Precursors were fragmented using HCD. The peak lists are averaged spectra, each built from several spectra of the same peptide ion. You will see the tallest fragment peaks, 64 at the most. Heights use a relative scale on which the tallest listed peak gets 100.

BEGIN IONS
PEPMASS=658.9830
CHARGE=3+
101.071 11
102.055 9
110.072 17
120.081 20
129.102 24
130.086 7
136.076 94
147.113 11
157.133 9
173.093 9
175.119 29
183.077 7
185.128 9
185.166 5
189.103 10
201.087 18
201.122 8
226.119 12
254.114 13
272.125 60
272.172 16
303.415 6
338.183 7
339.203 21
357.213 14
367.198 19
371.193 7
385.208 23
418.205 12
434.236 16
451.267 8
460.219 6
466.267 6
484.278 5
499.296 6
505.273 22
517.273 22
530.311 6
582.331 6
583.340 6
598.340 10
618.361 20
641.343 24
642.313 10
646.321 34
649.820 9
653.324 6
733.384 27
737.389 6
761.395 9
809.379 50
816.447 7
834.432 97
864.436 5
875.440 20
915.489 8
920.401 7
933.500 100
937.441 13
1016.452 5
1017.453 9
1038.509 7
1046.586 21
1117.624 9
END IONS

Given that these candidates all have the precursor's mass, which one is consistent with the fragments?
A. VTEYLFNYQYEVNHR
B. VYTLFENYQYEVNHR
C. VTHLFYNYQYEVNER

C
Looking at matched b and y ions, we get 2 for A, 1 for B and 13 for C.

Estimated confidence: confident
Fragment ions: immonium Y (136.08); y6 (809.38); y5 (646.32); y1 (175.12); y4 (517.27); b7 (875.44); immonium F (120.08); immonium H (110.07); y7 (937.44); y3 (418.21); immonium Q (101.07); b5 (598.34); immonium E (102.06); b6 (761.40); b4 (451.27); b2 (201.12); b8 (1038.51); y7-17 (920.40); b3 (338.18); y7-18^2 (460.22)